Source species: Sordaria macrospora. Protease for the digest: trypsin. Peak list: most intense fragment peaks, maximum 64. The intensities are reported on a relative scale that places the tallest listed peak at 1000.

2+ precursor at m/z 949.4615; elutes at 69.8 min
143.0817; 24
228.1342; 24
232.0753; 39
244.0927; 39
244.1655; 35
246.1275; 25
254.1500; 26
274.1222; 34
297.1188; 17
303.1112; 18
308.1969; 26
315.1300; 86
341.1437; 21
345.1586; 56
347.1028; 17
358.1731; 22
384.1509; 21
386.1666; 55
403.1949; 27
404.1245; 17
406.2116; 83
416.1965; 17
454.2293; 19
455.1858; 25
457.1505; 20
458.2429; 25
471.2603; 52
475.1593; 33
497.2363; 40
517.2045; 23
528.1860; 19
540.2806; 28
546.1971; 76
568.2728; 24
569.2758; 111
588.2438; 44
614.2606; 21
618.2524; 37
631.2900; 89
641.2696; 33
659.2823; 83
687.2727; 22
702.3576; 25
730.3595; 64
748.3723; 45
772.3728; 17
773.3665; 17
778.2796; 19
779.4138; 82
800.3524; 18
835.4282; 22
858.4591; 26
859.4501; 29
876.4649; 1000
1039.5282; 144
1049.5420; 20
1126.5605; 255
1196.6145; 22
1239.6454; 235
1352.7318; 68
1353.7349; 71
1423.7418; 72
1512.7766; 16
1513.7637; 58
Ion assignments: 406.2116 y3 +C(cam)VK, 569.2758 y4 +Y, 779.4138 y6 +PL, 876.4649 y7 +P, 1039.5282 y8 +Y, 1126.5605 y9 +S, 1239.6454 y10 +I, 1352.7318 y11 +I, 143.0817 b2 +AA, 315.1300 b4 +GD, 386.1666 b5 +A, 546.1971 b6 +C(cam), 659.2823 b7 +I, 772.3728 b8 +I, 748.3723 y12-NH3++, 297.1188 b4-H2O, 528.1860 b6-H2O, 641.2696 b7-H2O, 358.1731 a5, 631.2900 a7, 232.0753 AC(cam) internal, 244.0927 AGD internal, 246.1275 C(cam)I-CO internal, 274.1222 C(cam)I internal, 308.1969 PPL internal, 345.1586 AC(cam)I internal, 347.1028 DAC(cam) internal, 404.1245 GDAC(cam) internal, 458.2429 AC(cam)II internal, 471.2603 YPPL internal, 730.3595 PPLYC(cam)V internal, 1353.7349 y11 isotope
Sequence: AAGDAC(cam)IISYPPLYC(cam)VK
Assignment confidence: 99%
Other candidates: nothing close
Theoretical neutral mass: 1896.9114 Da; Intensity explained: 78%; Bonds covered: 11 of 16; Protein match: SPRY domain-containing protein (SMACR_00196, A0A8S9A6K9); Protein's organism: Sordaria macrospora; Order not shown by the fragments: G3-D4, P12-L13, C15-K17